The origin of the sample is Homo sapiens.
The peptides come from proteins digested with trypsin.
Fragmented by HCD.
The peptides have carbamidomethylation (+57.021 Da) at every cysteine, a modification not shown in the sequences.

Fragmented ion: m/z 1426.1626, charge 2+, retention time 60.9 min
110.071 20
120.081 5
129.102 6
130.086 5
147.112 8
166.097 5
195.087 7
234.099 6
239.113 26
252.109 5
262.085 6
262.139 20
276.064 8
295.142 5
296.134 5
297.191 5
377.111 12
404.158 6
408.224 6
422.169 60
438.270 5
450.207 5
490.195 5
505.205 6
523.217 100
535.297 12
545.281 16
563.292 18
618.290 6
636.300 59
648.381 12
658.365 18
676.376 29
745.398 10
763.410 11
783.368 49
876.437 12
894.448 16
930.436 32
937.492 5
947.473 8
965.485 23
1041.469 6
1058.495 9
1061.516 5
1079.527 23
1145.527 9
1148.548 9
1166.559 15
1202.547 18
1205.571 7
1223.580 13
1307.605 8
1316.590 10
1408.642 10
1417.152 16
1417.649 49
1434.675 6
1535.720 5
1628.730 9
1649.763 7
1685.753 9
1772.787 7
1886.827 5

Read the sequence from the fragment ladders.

Neutral mass 2850.311 Da (precursor m/z 1426.1626, 2+).

y series | from C-terminus | start H2O + H+ (19.018):
y1 147.112: +128.094 = K
y2 262.139: +115.027 = D
y3 422.169: +160.030 = C(+57.02)
y4 523.217: +101.048 = T
y5 636.300: +113.083 = L/I
y6 783.368: +147.068 = F
y7 930.436: +147.068 = F
y8 1058.495: +128.059 = Q
y9 1145.527: +87.032 = S
y10 1202.547: +57.020 = G
y11 1316.590: +114.043 = N
y12 1417.649: +101.059 = T
y14 1628.730: +211.081 = tentatively N + P, order unknown
y15 1685.753: +57.023 = G
y16 1772.787: +87.034 = S
y17 1886.827: +114.040 = N
The whole peptide (MH+) lies 964.49 above the last y ion, matching unidentified residues

b-ion series, N-terminus onward, starting at 1.007 (a proton):
b2 239.113: +238.106 = tentatively H + T, order unknown
b3 296.134: +57.021 = G
b5 450.207: +154.073 = tentatively G + P, order unknown
b6 563.292: +113.085 = L/I
b7 676.376: +113.084 = L/I
b8 763.410: +87.034 = S
b9 894.448: +131.038 = M
b10 965.485: +71.037 = A
b11 1079.527: +114.042 = N
b12 1166.559: +87.032 = S
b13 1223.580: +57.021 = G
b15 1434.675: +211.095 = tentatively N + P, order unknown
b16 1535.720: +101.045 = T
b17 1649.763: +114.043 = N

Reading, N- to C-terminus: {238.106}G{154.073}LLSMANSG{211.095}TNGSQFFLTCDK (unresolved stretches are given as masses). L stands for leucine or isoleucine, which have the same mass.

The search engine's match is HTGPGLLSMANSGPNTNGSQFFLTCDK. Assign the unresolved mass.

238.106 = HT (calculated 238.107)
154.073 = PG (calculated 154.074)
211.095 = PN (calculated 211.096)
Calculated mass 2850.307 Da; observed 2850.311 Da.

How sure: confident
Ions assigned: 523.22 = y4; 422.17 = y3; 636.30 = y5; 1417.65 = y12; 783.37 = y6; 930.44 = y7; 676.38 = b7; 239.11 = b2; 1079.53 = b11; 965.49 = b10; 262.14 = y2; 110.07 = imm H; 563.29 = b6; 658.37 = b7-H2O; 1202.55 = y10; 894.45 = b9; 545.28 = b6-H2O; 1417.15 = p-H2O++; 1166.56 = b12; 1223.58 = b13; 876.44 = b9-H2O; 648.38 = a7; 377.11 = internal TCD; 535.30 = a6; 763.41 = b8; 1316.59 = y11; 745.40 = b8-H2O; 1148.55 = b12-H2O; 1058.50 = y8; 1685.75 = y15; 1628.73 = y14; 1145.53 = y9; 947.47 = b10-H2O; 147.11 = y1; 276.06 = internal CD; 1205.57 = b13-H2O; 1649.76 = b17; 1772.79 = y16; 1434.68 = b15; 505.21 = y4-H2O; 618.29 = y5-H2O; 408.22 = internal FFL; 404.16 = y3-H2O; 1041.47 = y8-NH3; 262.09 = internal TC; 129.10 = y1-H2O; 1061.52 = b11-H2O; 295.14 = internal FF; 296.13 = b3; 490.20 = internal LTCD; 120.08 = imm F; 1535.72 = b16; 937.49 = a10; 1886.83 = y17; 450.21 = b5; 130.09 = y1-NH3